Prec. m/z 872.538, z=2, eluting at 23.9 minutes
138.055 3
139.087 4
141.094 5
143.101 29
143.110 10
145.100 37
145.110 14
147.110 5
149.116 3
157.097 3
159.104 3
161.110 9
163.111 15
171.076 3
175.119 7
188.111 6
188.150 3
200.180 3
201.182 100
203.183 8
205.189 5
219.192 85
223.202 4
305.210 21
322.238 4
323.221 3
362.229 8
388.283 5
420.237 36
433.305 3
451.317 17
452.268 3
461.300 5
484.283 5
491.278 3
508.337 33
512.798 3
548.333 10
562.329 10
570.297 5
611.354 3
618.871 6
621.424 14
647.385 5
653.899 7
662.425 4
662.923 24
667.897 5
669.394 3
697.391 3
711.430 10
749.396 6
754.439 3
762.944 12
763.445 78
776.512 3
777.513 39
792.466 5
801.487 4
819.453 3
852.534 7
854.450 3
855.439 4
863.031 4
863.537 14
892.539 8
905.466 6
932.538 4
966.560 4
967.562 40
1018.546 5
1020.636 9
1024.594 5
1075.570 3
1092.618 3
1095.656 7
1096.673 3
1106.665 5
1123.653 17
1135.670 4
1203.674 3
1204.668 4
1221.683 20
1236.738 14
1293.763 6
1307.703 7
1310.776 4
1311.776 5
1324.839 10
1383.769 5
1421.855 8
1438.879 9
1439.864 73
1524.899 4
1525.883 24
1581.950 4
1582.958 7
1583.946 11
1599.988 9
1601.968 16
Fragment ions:
* 451.317 = y1
* 508.337 = y2
* 621.424 = y3
* 777.513 = y5
* 892.539 = y6
* 1324.839 = y7
* 662.923 = y7++
* 420.237 = b1
* 852.534 = b2
* 967.562 = b3
* 1024.594 = b4
* 512.798 = b4++
* 1123.653 = b5
* 562.329 = b5++
* 1236.738 = b6
* 618.871 = b6++
* 1293.763 = b7
* 647.385 = b7++
* 433.305 = y1-H2O
* 1095.656 = a5
* 863.537 = p-H2O++
* 305.210 = cleaved tag
Leading candidate: (itraq8)-DK(itraq8)DGVIGK(itraq8), probability 0.99
Modifications: an iTRAQ 8-plex tag on the N-terminus, an iTRAQ 8-plex tag on K2 and an iTRAQ 8-plex tag on K8 | Molecular formula: C56[13C]21H134N19[15N]3O22 | Share of listed intensity explained: 29% | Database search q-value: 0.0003 | Observed mass: 1743.061 Da | Stretches of unproven order: none

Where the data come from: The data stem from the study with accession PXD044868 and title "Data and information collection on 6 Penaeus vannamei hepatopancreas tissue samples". The sample derives from Penaeus vannamei. Sample conditions: material: hepatopancreas; treatment: white spot syndrome virus infection; time: 12 h post infection. Digestion: trypsin. These spectra were measured on Q Exactive HF.